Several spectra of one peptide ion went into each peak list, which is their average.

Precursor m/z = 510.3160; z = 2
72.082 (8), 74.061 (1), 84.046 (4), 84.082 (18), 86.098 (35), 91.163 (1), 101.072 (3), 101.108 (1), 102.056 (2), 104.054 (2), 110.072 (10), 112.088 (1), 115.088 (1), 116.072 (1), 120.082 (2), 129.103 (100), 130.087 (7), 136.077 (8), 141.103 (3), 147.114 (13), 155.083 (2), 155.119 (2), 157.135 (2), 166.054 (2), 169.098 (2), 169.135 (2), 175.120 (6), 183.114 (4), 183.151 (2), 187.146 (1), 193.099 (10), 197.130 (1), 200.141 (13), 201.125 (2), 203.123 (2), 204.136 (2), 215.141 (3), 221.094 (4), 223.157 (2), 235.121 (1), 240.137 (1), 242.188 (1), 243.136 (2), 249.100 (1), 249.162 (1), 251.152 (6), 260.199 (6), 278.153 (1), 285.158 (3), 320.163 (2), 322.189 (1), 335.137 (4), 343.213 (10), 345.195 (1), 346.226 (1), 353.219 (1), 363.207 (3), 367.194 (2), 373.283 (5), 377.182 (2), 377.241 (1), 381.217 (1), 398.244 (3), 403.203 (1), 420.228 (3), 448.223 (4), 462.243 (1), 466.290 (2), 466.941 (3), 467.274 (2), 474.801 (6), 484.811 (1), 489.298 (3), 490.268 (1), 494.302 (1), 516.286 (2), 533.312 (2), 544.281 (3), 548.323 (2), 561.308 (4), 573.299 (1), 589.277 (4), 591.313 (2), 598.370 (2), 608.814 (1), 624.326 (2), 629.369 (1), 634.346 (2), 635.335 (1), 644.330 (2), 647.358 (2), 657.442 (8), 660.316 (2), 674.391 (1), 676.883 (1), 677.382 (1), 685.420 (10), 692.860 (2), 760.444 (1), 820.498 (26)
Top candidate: AKYGNILLK
Assignment confidence: firm
Other candidates: none
PTMs: none | Elemental formula: C48H82N12O12 | Calculated monoisotopic mass: 1018.6175 Da | Explained intensity: 60% | Bond coverage: 7 of 8 | From protein: L-fucose mutarotase (fucU, P0AEN8) | Residues: 127-135 | Species: Escherichia coli
Identified fragments: 147.114: y1 | 260.199: y2 | 373.283: y3 | 657.442: y6 | 820.498: y7 | 474.801: y8(2+) | 200.141: b2 | 363.207: b3 | 420.228: b4 | 647.358: b6 | 760.444: b7 | 129.103: y1-H2O | 130.087: y1-NH3 | 242.188: y2-H2O | 466.290: y8-NH3(2+) | 183.114: b2-NH3 | 345.195: b3-H2O | 403.203: b4-NH3 | 285.158: internal GNI | 335.137: internal YGN | 398.244: internal GNIL | 448.223: internal YGNI | 84.082: Imm-K-NH3 | 86.098: Imm-L/I | 101.108: Imm-K | 136.077: Imm-Y

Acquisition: Sample source (organism): Escherichia coli. Fragmentation was done with HCD.